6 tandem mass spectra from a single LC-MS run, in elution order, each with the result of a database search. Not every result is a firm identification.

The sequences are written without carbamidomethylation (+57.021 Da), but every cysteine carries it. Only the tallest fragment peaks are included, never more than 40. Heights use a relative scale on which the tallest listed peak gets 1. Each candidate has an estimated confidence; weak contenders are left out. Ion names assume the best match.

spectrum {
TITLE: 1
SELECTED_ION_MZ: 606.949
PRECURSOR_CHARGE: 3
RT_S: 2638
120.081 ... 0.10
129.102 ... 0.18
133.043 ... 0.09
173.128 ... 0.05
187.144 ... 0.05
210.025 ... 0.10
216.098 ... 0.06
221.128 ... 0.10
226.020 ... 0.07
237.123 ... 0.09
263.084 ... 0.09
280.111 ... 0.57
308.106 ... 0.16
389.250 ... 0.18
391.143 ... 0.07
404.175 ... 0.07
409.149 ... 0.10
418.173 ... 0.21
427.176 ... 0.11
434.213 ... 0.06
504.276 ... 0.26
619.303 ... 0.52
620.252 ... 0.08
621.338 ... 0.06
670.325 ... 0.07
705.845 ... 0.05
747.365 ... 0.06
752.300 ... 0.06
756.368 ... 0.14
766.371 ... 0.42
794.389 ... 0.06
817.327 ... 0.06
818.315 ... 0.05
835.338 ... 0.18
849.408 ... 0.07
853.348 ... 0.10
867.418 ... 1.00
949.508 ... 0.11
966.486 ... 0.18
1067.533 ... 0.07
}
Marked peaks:
120.081 immonium F
129.102 y1-H2O
133.043 a1
216.098 internal TN
280.111 a2
308.106 b2
389.250 y4
391.143 b3-H2O
409.149 b3
434.213 y8++
504.276 y5
619.303 y6
620.252 b6-H2O
670.325 y13++
705.845 y14++
747.365 y15-H2O++
752.300 b7
756.368 y15++
766.371 y7
835.338 b8-H2O
849.408 y8-H2O
853.348 b8
867.418 y8
966.486 y9
1067.533 y10
Best candidate: CFTAGTNTVTFN[Deamidated]DGGKK, probability 0.99
Elemental formula: C77H119N21O28S

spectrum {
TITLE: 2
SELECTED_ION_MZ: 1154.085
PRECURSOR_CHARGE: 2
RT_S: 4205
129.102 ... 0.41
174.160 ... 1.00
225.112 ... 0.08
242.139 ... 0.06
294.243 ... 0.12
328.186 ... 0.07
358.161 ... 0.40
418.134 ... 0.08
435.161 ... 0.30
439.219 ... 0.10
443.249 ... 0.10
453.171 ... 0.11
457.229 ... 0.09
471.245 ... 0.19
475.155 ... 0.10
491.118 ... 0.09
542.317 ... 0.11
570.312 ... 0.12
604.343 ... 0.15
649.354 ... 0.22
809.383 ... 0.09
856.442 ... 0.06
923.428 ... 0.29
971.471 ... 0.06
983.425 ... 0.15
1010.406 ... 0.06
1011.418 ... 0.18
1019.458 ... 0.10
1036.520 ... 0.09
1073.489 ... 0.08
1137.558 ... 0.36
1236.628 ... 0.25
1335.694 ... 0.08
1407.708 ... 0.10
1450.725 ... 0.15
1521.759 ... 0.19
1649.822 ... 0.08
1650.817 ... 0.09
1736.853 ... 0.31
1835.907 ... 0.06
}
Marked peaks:
129.102 y1-H2O
328.186 internal DLV
358.161 b3
439.219 y3
443.249 a4
457.229 internal EDLV
471.245 b4
542.317 a5
570.312 b5
649.354 y5
809.383 y6
856.442 b8
923.428 y7
971.471 b9
1036.520 y8
1137.558 y9
1236.628 y10
1335.694 y11
1450.725 y12
1521.759 y13
1649.822 y14
1650.817 y14 M+1
1736.853 y15
1835.907 y16
Best candidate: LEDLVSQADVVTINCPLYEK as its M+1 isotope, probability 0.80 / LEDLVSQADVVTLNCPLYEK as its M+1 isotope, probability 0.20

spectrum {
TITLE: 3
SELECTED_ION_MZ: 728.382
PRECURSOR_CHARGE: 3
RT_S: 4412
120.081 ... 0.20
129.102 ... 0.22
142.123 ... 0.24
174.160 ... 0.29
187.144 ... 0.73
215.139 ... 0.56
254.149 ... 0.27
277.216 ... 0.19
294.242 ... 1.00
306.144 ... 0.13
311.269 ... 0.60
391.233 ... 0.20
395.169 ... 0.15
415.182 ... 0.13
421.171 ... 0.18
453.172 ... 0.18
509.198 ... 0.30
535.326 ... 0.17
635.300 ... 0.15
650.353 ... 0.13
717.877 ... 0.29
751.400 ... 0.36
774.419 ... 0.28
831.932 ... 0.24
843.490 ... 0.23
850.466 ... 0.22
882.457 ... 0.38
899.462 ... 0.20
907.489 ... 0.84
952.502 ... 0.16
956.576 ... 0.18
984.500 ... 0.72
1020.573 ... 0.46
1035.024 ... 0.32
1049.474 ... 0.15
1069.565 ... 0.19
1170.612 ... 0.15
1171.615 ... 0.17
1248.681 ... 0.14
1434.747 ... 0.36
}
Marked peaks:
120.081 immonium F
129.102 y1-H2O
187.144 a2
215.139 b2
254.149 b3-H2O
306.144 internal TGF
415.182 internal DIGE
421.171 internal GFTD
535.326 y4
635.300 b6
650.353 y5
717.877 y13++
751.400 y6
774.419 y14++
831.932 y15++
843.490 y8-CH4SO
850.466 y7
882.457 y16++
907.489 y8
952.502 y18-CH4SO++
956.576 y9-CH4SO
984.500 y18++
1020.573 y9
1035.024 y19++
1049.474 b10
1248.681 y11
1434.747 y13
Best candidate: ITGFTDIGEDILGVTDIM[Oxidation]KK as its M+1 isotope, probability 0.99
Elemental formula: C96H160N22O33S

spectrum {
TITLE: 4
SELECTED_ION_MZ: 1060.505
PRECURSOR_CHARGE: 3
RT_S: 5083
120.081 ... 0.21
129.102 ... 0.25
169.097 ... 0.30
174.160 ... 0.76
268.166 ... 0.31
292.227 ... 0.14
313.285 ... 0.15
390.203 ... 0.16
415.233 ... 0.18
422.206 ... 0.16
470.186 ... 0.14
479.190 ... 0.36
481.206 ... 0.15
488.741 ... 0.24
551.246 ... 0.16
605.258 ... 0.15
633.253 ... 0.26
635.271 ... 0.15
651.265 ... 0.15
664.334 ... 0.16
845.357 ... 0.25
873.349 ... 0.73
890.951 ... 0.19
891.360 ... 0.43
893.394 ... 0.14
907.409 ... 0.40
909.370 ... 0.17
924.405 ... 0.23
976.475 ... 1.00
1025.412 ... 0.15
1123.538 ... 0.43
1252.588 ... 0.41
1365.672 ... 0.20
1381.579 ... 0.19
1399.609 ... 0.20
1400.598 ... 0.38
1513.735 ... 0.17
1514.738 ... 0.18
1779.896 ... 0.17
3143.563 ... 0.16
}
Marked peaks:
120.081 immonium F
129.102 y1-H2O
268.166 internal PAV
390.203 internal FIE
415.233 internal PAVF
422.206 y3
470.186 b4-H2O
488.741 y8++
551.246 y4
633.253 b5-H2O
651.265 b5
664.334 y5
976.475 y8
1025.412 b8-H2O
1123.538 y9
1252.588 y10
1365.672 y11
1381.579 b11-H2O
1399.609 b11
1779.896 y15
Best candidate: EQTEYQTYDQLPAVFIEFPSQLEM[Oxidation]QK as its M+1 isotope, probability 0.90
Elemental formula: C143H212N32O48S

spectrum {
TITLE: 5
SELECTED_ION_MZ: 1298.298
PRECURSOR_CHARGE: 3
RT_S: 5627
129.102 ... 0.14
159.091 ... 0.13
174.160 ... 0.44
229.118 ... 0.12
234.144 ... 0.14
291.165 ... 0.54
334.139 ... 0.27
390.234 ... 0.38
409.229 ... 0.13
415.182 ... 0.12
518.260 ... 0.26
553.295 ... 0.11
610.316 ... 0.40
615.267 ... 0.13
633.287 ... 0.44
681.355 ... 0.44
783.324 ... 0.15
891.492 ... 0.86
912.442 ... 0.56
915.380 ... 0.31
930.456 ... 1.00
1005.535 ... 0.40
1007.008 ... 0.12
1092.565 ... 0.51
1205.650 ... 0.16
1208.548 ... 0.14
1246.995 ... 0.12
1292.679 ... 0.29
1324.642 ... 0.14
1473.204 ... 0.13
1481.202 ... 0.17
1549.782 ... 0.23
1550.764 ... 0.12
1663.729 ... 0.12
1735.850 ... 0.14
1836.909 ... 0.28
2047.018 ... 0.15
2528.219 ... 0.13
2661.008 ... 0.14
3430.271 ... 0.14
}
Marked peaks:
129.102 y1-H2O
159.091 immonium W
229.118 internal DL
234.144 y2
291.165 y3
334.139 b3
390.234 y4
415.182 internal DLAD
518.260 b5
553.295 y5
610.316 y6
633.287 b6
681.355 y7
891.492 y9
912.442 b9-H2O
930.456 b9
1005.535 y10
1092.565 y11
1205.650 y12
1292.679 y13
1481.202 y27++
1549.782 y15
1735.850 y16
1836.909 y17
Best candidate: FADLADPSIPATEESWNPITWEQSLSNPLAGYVGSK as its M+2 isotope, probability 0.98
Elemental formula: C176H260N42O58

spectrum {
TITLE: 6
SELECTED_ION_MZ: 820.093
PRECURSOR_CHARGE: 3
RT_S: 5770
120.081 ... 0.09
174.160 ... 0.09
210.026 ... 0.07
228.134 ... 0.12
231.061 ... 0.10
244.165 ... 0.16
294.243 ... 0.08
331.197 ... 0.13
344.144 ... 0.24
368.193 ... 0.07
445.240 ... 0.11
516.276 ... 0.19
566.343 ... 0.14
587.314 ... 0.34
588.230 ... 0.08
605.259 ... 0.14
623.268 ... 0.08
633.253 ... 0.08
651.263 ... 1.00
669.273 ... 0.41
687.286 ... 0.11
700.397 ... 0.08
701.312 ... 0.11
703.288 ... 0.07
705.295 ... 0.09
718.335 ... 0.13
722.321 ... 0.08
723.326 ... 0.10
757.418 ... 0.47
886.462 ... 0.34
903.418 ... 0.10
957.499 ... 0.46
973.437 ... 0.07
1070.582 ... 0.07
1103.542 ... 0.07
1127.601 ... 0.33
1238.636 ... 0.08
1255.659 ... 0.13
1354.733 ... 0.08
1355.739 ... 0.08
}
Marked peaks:
120.081 immonium F
228.134 internal NI
231.061 b2
244.165 y2
331.197 y3
344.144 b3
445.240 y4
516.276 y5
587.314 y6
588.230 b5-NH3
605.259 b5
700.397 y7
701.312 b6-NH3
718.335 b6
757.418 y8
886.462 y9
903.418 b8
957.499 y10
1070.582 y11
1103.542 b10
1127.601 y12
1238.636 y13-NH3
1255.659 y13
1354.733 y14
1355.739 y14 M+1
Best candidate: DDLFNINASIVQGLAEGIAANSPK as its M+1 isotope, probability 0.99
Elemental formula: C107H173N29O37

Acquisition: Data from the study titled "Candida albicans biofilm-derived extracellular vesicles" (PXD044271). The specimen is from Candida albicans. Recorded for this sample: strain: SC5314; material: biofilm-derived extracellular vesicles; medium: RPMI 1640 with HEPES; time: 48 h biofilm growth. For digestion, trypsin was used. Spectra were acquired on Q Exactive HF.